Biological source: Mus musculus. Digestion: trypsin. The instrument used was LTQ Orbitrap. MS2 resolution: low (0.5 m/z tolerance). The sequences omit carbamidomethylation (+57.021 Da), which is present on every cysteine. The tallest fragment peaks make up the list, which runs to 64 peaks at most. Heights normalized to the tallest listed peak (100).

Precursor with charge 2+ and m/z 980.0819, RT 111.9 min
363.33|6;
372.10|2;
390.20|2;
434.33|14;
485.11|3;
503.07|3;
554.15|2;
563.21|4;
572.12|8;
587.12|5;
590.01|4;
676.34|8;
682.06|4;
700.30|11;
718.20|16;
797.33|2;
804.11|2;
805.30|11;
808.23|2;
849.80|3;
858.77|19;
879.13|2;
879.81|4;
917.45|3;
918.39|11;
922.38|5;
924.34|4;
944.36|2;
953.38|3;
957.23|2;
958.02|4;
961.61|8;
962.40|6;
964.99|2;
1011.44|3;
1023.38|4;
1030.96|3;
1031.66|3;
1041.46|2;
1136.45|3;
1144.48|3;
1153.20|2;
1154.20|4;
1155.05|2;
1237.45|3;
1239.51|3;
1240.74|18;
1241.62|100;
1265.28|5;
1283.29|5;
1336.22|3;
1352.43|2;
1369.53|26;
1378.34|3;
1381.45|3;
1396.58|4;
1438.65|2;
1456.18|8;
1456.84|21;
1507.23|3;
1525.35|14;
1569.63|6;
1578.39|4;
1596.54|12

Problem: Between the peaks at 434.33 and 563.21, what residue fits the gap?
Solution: Peak-to-peak difference 128.88; matches glutamate (E), residue mass 129.04.

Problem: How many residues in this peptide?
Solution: It has 17 residues.

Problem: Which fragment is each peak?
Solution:
434.33 → y4
563.21 → y5 +E
676.34 → y6 +L
805.30 → y7 +E
918.39 → y8 +L
1031.66 → y9 +L
1144.48 → y10 +I
1241.62 → y11 +P
1369.53 → y12 +Q
1456.84 → y13 +S
858.77 → y15(2+) +FL
390.20 → b3 +EIF
503.07 → b4 +L
590.01 → b5 +S
718.20 → b6 +Q
1041.46 → b9 +PIL
1396.58 → b12 +LEL
1596.54 → b14 +EA
1438.65 → y13-H2O
372.10 → b3-H2O
485.11 → b4-H2O
572.12 → b5-H2O
700.30 → b6-H2O
797.33 → b7-H2O
1023.38 → b9-H2O
1136.45 → b10-H2O

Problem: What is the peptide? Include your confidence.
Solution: EIFLSQPILLELEAPLK[Label:13C(6)] (high)

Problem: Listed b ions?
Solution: b3, b4, b5, b6, b9, b12 and b14.

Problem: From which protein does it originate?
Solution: Serine/threonine-protein phosphatase PP1-alpha catalytic subunit (Ppp1ca, P62137), residues 44 to 60 (not unique: other genes encoding it, 2).

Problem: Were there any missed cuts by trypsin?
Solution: No missed sites.

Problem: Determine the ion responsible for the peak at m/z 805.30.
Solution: You are looking at y7 at m/z 805.30, which corresponds to the last 7 residues (ELEAPLK), charge 1+.